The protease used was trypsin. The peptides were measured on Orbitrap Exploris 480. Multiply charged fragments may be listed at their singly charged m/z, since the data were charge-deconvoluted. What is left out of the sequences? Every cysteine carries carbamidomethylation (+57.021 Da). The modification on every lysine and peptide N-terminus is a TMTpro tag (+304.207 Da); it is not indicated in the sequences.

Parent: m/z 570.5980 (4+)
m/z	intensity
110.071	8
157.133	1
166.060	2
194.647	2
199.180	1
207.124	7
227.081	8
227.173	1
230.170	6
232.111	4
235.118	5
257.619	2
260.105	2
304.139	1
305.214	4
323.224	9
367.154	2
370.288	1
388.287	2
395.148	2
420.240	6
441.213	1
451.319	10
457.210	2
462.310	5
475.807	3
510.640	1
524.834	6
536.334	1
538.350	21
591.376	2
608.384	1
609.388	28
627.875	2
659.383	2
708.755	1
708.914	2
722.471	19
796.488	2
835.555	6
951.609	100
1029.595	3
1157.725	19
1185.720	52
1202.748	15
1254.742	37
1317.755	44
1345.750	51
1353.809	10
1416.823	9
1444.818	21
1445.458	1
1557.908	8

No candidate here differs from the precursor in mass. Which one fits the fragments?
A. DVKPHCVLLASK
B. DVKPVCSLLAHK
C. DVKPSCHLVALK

Answer: A

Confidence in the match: 99%
Fragment ions:
* 451.319 = y1
* 538.350 = y2
* 609.388 = y3
* 722.471 = y4
* 835.555 = y5
* 420.240 = b1
* 951.609 = b3
* 524.834 = b4²⁺
* 1185.720 = b5
* 1345.750 = b6
* 1444.818 = b7
* 1557.908 = b8
* 591.376 = y3-H2O
* 1157.725 = a5
* 1317.755 = a6
* 1416.823 = a7
* 199.180 = int. LL-CO
* 207.124 = int. PH-CO
* 227.173 = int. LL
* 232.111 = int. CV-CO
* 235.118 = int. PH
* 260.105 = int. CV
* 395.148 = int. PHC
* 110.071 = Imm-H
* 305.214 = intact tag